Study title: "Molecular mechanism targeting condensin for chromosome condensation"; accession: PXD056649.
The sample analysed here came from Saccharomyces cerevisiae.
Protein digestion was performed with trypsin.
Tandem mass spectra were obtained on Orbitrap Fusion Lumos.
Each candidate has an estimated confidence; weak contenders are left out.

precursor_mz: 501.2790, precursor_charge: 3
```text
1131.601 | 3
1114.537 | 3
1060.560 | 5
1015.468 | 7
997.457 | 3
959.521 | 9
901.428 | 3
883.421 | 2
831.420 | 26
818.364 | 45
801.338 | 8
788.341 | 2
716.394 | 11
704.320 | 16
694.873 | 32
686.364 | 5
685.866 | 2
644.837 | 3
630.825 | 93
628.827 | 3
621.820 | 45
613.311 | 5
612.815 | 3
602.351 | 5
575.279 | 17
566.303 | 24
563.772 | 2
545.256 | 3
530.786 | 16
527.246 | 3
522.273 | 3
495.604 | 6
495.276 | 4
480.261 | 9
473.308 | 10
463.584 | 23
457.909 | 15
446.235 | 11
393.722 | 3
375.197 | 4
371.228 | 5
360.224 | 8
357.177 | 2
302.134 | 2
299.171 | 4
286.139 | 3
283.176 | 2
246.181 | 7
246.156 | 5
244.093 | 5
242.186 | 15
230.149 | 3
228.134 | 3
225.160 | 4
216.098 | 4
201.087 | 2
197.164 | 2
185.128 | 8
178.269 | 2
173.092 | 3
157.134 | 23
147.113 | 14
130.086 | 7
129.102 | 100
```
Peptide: LKEATKDNELNVK (almost certain, 99%)
Elemental formula: C64H112N18O23; Calculated mass: 1500.8148 Da; Error: +0.3 ppm; Explained intensity: 72%; Bonds covered: 12 of 12; From protein: Structural maintenance of chromosomes protein 2 (SMC2, P38989); Protein positions: 438-450; Species: Saccharomyces cerevisiae; Precursor neutral mass: 1500.815 Da
Peak annotations:
```text
1131.601 | 3 (y10)
1114.537 | 3 (unassigned)
1060.560 | 5 (y9)
1015.468 | 7 (unassigned)
997.457 | 3 (unassigned)
959.521 | 9 (y8)
901.428 | 3 (unassigned)
883.421 | 2 (unassigned)
831.420 | 26 (y7)
818.364 | 45 (unassigned)
801.338 | 8 (unassigned)
788.341 | 2 (unassigned)
716.394 | 11 (y6)
704.320 | 16 (unassigned)
694.873 | 32 (y12^2)
686.364 | 5 (y12-NH3^2)
685.866 | 2 (y12-H2O^2)
644.837 | 3 (unassigned)
630.825 | 93 (y11^2)
628.827 | 3 (b11^2)
621.820 | 45 (y11-H2O^2)
613.311 | 5 (unassigned)
612.815 | 3 (unassigned)
602.351 | 5 (y5)
575.279 | 17 (unassigned)
566.303 | 24 (y10^2)
563.772 | 2 (unassigned)
545.256 | 3 (unassigned)
530.786 | 16 (y9^2)
527.246 | 3 (unassigned)
522.273 | 3 (y9-NH3^2)
495.604 | 6 (precursor-NH3^3)
495.276 | 4 (precursor-H2O^3)
480.261 | 9 (y8^2)
473.308 | 10 (y4)
463.584 | 23 (y12^3)
457.909 | 15 (unassigned)
446.235 | 11 (unassigned)
393.722 | 3 (b7^2)
375.197 | 4 (unassigned)
371.228 | 5 (b3)
360.224 | 8 (y3)
357.177 | 2 (internal NEL)
302.134 | 2 (internal EAT)
299.171 | 4 (unassigned)
286.139 | 3 (unassigned)
283.176 | 2 (unassigned)
246.181 | 7 (y2)
246.156 | 5 (unassigned)
244.093 | 5 (internal NE)
242.186 | 15 (b2)
230.149 | 3 (internal TK)
228.134 | 3 (internal LN)
225.160 | 4 (b2-NH3)
216.098 | 4 (internal NE-CO)
201.087 | 2 (internal EA)
197.164 | 2 (unassigned)
185.128 | 8 (unassigned)
178.269 | 2 (unassigned)
173.092 | 3 (internal AT)
157.134 | 23 (unassigned)
147.113 | 14 (y1)
130.086 | 7 (y1-NH3)
129.102 | 100 (y1-H2O)
```